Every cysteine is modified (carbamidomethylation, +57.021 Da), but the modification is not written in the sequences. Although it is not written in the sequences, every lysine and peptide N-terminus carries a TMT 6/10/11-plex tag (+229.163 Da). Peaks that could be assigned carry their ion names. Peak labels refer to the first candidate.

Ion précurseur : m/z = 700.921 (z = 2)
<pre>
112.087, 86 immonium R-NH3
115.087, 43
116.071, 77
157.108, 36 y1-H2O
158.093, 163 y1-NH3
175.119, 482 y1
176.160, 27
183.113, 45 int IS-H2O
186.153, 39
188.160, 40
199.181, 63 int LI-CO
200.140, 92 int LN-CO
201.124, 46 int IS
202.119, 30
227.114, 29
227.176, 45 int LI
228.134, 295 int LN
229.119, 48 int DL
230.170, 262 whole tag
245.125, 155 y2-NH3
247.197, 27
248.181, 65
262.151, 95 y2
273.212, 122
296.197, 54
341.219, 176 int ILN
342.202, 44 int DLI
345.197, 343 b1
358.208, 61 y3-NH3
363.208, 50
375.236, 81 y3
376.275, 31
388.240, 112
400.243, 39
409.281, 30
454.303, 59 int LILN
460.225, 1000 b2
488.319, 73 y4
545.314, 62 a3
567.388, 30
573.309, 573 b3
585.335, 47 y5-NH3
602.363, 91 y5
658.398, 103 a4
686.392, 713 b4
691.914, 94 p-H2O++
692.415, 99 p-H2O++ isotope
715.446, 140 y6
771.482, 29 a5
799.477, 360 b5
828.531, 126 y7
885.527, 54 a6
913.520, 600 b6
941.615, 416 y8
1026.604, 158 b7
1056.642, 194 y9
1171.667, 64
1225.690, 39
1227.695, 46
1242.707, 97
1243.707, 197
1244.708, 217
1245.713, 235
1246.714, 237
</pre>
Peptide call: DDLILNIISR
Estimated confidence: 99%
Lower-ranked matches: n/a
Elemental formula: C59[13C]4H110N15[15N]O19
Theoretical neutral mass: 1399.8238 Da
Explained intensity: 79%
Protein's organism: Mus musculus
Precursor neutral mass: 1399.827 Da

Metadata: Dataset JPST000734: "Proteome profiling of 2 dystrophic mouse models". Organism: Mus musculus. The protein sample was treated with trypsin for digestion. Fragmentation by HCD; spectra measured on Q Exactive.